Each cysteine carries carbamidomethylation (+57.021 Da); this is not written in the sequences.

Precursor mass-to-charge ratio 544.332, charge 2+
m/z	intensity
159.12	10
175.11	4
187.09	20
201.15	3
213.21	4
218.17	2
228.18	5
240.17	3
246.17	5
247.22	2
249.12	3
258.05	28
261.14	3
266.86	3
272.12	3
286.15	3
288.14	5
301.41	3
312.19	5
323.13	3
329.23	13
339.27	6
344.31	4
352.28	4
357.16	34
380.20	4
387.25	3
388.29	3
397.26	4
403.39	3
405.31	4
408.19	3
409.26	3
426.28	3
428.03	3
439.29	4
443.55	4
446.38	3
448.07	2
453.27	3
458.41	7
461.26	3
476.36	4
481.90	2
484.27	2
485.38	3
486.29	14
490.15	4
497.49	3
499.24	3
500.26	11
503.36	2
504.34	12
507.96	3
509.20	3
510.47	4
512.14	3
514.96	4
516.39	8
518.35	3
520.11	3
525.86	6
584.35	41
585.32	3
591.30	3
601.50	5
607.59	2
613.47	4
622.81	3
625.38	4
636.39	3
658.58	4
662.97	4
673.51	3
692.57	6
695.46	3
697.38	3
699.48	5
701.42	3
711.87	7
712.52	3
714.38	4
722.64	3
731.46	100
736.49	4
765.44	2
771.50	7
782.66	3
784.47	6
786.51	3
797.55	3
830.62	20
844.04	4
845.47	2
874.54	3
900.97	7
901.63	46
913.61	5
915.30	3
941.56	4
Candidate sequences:
#1 SVAVFPVQLK	0.99
Elemental formula: C52H86N12O13; Theoretical neutral mass: 1086.6437 Da; Backbone bonds with an ion: 6 of 9; Neutral mass: 1086.649 Da; Residues whose order the peaks leave open: S1-V2, P6-V7, Q8-L9
Fragment matches: a2 at 159.12, b2 at 187.09, b3-H2O at 240.17, b3 at 258.05, a4 at 329.23, b4-H2O at 339.27, b4 at 357.16, y3 at 388.29, b5-H2O at 486.29, b5 at 504.34, y5 at 584.35, y5 isotope at 585.32, y6 at 731.46, y7 at 830.62, y8 at 901.63, b9 at 941.56

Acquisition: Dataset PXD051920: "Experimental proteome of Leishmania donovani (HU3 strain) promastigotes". Organism(s): Leishmania donovani. Sample details: strain: HU3; material: promastigote cells; time: mid-logarithmic growth phase; medium: RPMI with 10% fetal bovine serum and hemin. The protease used was trypsin. The mass spectrometer was LTQ Orbitrap Velos. Fragment masses are of low resolution, good to about 0.5 m/z.